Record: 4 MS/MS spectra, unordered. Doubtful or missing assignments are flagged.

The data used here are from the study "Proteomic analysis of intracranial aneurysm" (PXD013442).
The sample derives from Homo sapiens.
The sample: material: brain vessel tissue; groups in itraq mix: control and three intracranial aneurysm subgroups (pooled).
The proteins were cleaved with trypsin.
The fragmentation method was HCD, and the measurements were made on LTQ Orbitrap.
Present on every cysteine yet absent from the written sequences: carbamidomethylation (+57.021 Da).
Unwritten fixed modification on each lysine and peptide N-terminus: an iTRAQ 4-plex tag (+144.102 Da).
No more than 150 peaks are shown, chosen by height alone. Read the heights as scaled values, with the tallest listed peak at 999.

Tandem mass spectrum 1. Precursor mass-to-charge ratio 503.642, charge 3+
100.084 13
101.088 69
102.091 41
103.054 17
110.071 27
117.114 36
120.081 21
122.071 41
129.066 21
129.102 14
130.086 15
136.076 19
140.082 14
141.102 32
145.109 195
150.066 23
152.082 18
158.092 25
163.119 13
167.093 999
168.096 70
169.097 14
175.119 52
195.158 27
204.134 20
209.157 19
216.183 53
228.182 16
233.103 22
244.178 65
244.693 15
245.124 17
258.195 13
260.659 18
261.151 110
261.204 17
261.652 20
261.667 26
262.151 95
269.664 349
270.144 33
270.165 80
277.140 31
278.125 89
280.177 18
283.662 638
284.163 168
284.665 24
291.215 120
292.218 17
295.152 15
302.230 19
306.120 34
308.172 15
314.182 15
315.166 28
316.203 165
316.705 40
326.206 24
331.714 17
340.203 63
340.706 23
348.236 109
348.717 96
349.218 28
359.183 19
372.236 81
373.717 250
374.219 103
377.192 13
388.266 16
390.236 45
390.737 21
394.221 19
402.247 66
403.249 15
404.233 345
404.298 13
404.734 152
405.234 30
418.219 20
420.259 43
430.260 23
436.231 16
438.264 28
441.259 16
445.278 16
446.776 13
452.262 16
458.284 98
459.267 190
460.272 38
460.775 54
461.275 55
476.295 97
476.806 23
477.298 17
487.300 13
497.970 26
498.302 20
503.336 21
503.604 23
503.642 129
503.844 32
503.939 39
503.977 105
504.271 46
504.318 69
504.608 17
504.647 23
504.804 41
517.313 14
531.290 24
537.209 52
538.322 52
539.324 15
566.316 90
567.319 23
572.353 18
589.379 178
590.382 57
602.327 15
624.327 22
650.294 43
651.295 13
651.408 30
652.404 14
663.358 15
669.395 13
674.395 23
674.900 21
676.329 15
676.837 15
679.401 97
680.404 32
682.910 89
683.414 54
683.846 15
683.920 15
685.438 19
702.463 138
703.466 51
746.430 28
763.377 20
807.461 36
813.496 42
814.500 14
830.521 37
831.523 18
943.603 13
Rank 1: none found

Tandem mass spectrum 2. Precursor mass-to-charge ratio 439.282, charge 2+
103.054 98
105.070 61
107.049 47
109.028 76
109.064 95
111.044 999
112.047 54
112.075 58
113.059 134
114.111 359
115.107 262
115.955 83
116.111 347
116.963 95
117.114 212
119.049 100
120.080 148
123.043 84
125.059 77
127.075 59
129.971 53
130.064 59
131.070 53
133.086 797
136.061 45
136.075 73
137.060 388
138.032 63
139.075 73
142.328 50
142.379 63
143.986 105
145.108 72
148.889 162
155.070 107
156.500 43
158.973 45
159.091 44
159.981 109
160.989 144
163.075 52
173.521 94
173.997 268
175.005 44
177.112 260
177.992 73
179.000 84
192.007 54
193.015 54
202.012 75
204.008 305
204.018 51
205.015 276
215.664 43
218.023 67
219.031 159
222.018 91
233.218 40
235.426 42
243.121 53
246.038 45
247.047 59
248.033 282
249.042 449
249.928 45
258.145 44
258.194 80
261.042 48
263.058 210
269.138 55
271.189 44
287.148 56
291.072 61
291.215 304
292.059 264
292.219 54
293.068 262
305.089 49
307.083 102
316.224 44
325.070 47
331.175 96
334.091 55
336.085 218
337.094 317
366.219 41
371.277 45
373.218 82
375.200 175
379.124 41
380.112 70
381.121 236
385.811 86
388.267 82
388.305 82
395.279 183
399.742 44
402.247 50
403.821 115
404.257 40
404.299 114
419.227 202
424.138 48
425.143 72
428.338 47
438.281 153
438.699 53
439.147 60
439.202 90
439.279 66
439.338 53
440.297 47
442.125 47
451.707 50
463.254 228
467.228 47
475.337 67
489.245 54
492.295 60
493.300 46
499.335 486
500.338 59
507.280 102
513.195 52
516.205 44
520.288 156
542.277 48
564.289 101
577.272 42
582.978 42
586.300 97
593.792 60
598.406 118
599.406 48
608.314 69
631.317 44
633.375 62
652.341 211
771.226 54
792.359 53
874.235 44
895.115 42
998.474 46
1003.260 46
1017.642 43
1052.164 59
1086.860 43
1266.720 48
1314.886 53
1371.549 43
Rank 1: unidentified

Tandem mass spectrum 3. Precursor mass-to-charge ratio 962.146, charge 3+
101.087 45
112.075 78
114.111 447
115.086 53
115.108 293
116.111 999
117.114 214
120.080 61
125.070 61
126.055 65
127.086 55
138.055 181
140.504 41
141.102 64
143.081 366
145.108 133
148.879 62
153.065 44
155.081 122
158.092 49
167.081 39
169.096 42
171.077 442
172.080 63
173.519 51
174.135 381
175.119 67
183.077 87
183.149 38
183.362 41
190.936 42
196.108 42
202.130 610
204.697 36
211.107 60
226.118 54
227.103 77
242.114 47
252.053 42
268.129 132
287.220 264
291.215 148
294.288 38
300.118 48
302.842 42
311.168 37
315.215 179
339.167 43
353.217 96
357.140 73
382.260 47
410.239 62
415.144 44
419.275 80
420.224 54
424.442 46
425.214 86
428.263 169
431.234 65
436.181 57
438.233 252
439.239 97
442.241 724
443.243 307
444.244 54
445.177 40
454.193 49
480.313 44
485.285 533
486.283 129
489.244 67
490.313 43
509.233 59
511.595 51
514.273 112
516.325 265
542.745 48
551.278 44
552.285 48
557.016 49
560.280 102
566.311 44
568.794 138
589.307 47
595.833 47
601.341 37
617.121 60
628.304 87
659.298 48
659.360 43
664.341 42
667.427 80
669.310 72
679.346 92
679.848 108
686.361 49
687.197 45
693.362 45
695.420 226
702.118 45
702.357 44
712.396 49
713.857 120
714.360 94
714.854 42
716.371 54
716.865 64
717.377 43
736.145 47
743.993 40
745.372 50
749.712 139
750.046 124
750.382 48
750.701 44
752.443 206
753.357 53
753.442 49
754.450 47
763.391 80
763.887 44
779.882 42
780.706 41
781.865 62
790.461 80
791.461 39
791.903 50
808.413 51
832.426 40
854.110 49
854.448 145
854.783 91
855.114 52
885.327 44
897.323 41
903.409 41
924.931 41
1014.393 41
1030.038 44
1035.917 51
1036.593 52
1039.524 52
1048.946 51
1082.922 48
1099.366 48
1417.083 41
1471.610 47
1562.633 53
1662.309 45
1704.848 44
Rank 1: unidentified

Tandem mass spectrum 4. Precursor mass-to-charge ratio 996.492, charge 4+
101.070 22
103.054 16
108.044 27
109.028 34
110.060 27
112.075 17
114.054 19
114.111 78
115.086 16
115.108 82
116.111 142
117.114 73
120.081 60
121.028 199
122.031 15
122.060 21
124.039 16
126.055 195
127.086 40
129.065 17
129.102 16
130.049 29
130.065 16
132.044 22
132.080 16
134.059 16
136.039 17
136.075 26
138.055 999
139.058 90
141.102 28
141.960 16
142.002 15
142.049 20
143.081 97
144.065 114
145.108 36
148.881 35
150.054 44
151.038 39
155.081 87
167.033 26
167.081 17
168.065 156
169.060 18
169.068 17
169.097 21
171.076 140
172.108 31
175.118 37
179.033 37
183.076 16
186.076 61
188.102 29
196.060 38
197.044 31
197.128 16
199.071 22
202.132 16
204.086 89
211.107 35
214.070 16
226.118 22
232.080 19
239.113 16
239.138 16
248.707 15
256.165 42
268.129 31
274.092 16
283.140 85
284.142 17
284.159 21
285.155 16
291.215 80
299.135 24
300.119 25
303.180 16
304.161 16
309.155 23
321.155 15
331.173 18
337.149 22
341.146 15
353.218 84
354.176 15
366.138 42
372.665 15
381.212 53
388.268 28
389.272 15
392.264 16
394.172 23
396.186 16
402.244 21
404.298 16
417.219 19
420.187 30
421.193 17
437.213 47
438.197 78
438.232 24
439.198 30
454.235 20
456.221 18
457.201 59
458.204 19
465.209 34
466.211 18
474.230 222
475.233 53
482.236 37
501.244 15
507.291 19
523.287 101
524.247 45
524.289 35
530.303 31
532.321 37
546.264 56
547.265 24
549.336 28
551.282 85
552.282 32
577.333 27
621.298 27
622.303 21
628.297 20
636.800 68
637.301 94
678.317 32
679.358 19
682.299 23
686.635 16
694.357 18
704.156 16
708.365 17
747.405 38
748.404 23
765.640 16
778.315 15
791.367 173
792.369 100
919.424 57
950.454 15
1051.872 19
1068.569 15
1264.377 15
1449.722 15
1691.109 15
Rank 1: no reliable match